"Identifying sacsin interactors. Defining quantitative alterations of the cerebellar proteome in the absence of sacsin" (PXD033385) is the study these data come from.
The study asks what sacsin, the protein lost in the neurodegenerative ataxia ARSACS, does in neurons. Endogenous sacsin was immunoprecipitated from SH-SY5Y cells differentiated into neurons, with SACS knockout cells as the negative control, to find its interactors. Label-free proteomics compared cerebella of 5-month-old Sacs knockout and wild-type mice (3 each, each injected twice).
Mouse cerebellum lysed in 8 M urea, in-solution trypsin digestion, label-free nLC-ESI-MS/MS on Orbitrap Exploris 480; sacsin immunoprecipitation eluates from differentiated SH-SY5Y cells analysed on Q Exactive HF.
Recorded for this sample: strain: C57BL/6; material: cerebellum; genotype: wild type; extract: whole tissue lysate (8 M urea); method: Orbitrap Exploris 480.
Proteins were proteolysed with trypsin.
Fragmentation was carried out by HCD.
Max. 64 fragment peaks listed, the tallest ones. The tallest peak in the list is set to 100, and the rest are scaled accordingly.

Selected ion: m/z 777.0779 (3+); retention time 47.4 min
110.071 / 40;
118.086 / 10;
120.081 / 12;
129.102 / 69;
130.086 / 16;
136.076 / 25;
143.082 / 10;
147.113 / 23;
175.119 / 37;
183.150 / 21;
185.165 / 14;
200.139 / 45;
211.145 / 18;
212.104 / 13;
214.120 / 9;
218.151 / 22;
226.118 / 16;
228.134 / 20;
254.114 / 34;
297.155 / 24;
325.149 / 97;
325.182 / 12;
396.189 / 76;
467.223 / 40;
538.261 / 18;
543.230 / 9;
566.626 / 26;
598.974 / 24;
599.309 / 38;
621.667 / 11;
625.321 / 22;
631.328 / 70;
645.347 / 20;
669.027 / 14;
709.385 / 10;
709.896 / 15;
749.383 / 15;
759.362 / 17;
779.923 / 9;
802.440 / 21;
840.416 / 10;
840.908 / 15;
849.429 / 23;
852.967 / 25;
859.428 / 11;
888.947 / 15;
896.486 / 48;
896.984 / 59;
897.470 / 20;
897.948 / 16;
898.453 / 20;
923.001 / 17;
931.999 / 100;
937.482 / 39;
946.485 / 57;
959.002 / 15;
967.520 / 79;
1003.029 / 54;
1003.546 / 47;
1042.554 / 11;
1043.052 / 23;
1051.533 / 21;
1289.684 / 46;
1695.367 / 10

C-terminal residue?
The residue is lysine (K).

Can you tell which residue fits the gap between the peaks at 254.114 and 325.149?
The difference is 71.035, which corresponds to alanine (A), residue mass 71.037.

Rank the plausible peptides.
[-17.0265]-QAAAAAASTSVKPIFSRDLNEAK
Probability correct: 99%

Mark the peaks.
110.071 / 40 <?>;
118.086 / 10 <?>;
120.081 / 12 <immonium F>;
129.102 / 69 <y1-18>;
130.086 / 16 <y1-17>;
136.076 / 25 <?>;
143.082 / 10 <internal AA>;
147.113 / 23 <y1>;
175.119 / 37 <?>;
183.150 / 21 <internal PI-28>;
185.165 / 14 <?>;
200.139 / 45 <y2-18>;
211.145 / 18 <internal PI>;
212.104 / 13 <?>;
214.120 / 9 <internal AAA>;
218.151 / 22 <y2>;
226.118 / 16 <a3>;
228.134 / 20 <internal LN>;
254.114 / 34 <b3>;
297.155 / 24 <a4>;
325.149 / 97 <b4>;
325.182 / 12 <?>;
396.189 / 76 <b5>;
467.223 / 40 <b6>;
538.261 / 18 <b7>;
543.230 / 9 <?>;
566.626 / 26 <?>;
598.974 / 24 <?>;
599.309 / 38 <?>;
621.667 / 11 <?>;
625.321 / 22 <?>;
631.328 / 70 <?>;
645.347 / 20 <y11^2>;
669.027 / 14 <?>;
709.385 / 10 <y12^2>;
709.896 / 15 <?>;
749.383 / 15 <?>;
759.362 / 17 <?>;
779.923 / 9 <?>;
802.440 / 21 <y14^2>;
840.416 / 10 <?>;
840.908 / 15 <?>;
849.429 / 23 <?>;
852.967 / 25 <y15^2>;
859.428 / 11 <?>;
888.947 / 15 <?>;
896.486 / 48 <y16^2>;
896.984 / 59 <y16^2+i>;
897.470 / 20 <?>;
897.948 / 16 <?>;
898.453 / 20 <?>;
923.001 / 17 <y17-18^2>;
931.999 / 100 <y17^2>;
937.482 / 39 <?>;
946.485 / 57 <?>;
959.002 / 15 <y18-17^2>;
967.520 / 79 <y18^2>;
1003.029 / 54 <y19^2>;
1003.546 / 47 <?>;
1042.554 / 11 <?>;
1043.052 / 23 <?>;
1051.533 / 21 <?>;
1289.684 / 46 <y11>;
1695.367 / 10 <?>

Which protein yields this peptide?
NADH dehydrogenase [ubiquinone] 1 alpha subcomplex subunit 6 (Ndufa6, Q9CQZ5, Mus musculus), residues 10 to 32.

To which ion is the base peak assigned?
m/z 931.999: y17^2, the last 17 residues (ASTSVKPIFSRDLNEAK), charge 2+.

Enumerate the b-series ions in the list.
b3, b4, b5, b6 and b7.